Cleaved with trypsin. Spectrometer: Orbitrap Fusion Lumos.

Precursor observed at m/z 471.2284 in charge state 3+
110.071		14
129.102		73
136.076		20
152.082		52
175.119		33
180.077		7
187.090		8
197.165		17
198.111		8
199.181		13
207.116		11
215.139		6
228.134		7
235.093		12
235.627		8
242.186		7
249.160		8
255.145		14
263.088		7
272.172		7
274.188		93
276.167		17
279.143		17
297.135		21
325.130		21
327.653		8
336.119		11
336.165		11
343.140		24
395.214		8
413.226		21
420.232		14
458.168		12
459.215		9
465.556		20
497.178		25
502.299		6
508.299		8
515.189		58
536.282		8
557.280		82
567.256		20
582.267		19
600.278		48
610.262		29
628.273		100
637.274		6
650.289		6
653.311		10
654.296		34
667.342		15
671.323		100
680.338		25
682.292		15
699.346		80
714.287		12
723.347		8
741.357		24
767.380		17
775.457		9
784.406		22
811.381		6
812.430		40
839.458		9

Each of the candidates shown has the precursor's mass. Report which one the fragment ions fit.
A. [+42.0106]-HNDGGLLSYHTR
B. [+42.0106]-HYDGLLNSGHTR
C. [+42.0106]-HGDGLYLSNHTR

Select B ([+42.0106]-HYDGLLNSGHTR).

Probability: 90%
Fragment matches:
ion	m/z
imm(H)	110.071
imm(Y)	136.076
a1	152.082
y1	175.119
b1	180.077
y3-18^2	198.111
y3^2	207.116
LN internal	228.134
y4^2	235.627
y2	276.167
y5^2	279.143
b2-18	325.130
y6-17^2	327.653
YDG internal	336.119
y6^2	336.165
b2	343.140
y3-18	395.214
y3	413.226
b3	458.168
parent-17^3	465.556
b4-18	497.178
b4	515.189
y5	557.280
a5	600.278
b5-18	610.262
b5	628.273
y6-18	653.311
y6-17	654.296
y6	671.323
b6-18	723.347
b6	741.357
y7-17	767.380
y7	784.406